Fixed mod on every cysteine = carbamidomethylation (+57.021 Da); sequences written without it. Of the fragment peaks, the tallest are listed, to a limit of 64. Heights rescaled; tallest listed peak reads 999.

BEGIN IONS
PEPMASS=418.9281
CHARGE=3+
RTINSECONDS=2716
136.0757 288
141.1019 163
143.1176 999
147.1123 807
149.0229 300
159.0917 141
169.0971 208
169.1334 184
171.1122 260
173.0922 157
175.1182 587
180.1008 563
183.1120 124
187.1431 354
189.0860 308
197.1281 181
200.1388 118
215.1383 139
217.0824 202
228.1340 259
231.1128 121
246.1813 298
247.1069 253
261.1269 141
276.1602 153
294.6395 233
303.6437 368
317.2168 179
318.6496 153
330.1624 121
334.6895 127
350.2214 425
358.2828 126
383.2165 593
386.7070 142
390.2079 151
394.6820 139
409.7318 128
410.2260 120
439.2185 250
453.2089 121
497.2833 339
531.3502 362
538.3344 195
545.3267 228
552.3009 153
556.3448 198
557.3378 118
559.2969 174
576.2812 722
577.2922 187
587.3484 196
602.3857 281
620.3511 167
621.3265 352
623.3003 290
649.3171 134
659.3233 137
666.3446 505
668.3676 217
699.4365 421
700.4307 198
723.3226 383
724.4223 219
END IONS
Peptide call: KVLQSPAITAVK (0.99)
Molecular formula: C57H103N15O16 | Cleavages seen: 6 of 11
Identified fragments: 147.1123 [y1], 246.1813 [y2], 317.2168 [y3], 350.2214 [y7(2+)], 531.3502 [y5], 538.3344 [b5-18], 556.3448 [b5], 602.3857 [y6], 699.4365 [y7], 724.4223 [b7]

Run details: Species sampled: Cricetulus griseus. Sample conditions: strain: CHO-K1 (monoclonal antibody producing); material: cells; medium: SFM-II; treatment: temperature shift to 31 °C. Proteins were digested with trypsin. Fragment spectra were generated by HCD and measured on Orbitrap Eclipse.